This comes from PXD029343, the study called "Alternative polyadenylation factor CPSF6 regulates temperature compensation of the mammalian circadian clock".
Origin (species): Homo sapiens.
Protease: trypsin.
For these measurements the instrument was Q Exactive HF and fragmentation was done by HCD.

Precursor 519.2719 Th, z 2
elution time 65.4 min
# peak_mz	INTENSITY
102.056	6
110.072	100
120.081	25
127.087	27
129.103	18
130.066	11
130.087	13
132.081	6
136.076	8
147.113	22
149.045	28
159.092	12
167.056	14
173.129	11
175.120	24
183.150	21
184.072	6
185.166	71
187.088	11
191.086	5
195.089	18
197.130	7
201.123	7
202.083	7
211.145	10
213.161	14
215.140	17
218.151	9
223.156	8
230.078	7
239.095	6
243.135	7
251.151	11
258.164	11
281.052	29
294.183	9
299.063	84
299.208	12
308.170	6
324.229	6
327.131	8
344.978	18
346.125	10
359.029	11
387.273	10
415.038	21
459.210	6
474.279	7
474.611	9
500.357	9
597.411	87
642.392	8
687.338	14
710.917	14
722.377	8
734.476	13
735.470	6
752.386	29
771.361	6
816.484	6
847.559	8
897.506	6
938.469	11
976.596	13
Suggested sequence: VWSEELFK 90%
Molecular formula: C50H72N10O14; Monoisotopic mass: 1036.5229 Da; Precursor error: +6.1 ppm; Bonds covered: 4 of 7; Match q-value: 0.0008
Peak annotations: 102.056 [imm(E)], 120.081 [imm(F)], 129.103 [y1-H2O], 130.087 [y1-NH3], 147.113 [y1], 159.092 [imm(W)], 258.164 [a2], 294.183 [y2], 752.386 [y6], 938.469 [y7]
Likely co-fragmented peptide: VINDPIHGHIELHPLLVR/4 at m/z 518.80, with 175.120 [y1], 213.161 [b2], 387.273 [y3], 500.357 [y4], 597.411 [y5], 976.596 [y8]